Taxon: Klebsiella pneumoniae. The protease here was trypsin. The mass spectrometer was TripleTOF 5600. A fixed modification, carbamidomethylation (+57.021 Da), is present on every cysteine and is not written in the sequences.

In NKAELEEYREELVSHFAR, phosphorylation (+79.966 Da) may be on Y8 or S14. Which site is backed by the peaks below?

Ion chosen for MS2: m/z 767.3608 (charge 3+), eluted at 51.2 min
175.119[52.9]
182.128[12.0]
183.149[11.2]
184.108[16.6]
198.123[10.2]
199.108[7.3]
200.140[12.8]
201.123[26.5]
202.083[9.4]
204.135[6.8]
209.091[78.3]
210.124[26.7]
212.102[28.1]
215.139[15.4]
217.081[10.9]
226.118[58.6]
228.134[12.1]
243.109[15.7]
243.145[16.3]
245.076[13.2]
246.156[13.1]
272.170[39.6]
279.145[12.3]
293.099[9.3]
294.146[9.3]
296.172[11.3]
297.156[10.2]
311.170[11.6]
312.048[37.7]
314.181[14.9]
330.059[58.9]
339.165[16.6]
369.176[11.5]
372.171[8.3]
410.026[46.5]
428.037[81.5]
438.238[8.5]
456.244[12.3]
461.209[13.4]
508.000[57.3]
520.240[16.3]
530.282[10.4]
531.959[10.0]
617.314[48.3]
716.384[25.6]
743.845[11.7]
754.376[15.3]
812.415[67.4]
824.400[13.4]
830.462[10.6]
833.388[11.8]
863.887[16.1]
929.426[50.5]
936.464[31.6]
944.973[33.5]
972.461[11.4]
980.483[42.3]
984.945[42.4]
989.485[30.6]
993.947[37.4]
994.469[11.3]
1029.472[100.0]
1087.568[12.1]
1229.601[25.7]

Fits Y8, not S14: y5 at 617.314 and y6 at 716.384. The modification resides on Y8; written in full, NKAELEEY[Phospho]REELVSHFAR.

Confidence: 98%
Annotation: [(1029.472, "y16++"), (226.118, "b2-NH3"), (175.119, "y1"), (929.426, "y14++"), (617.314, "y5"), (984.945, "y15-H2O++"), (993.947, "y15++"), (716.384, "y6"), (243.145, "b2"), (863.887, "y13-H2O++"), (314.181, "b3"), (246.156, "y2"), (833.388, "b13-H2O++"), (743.845, "y11++"), (296.172, "b3-H2O"), (530.282, "y4"), (297.156, "b3-NH3")]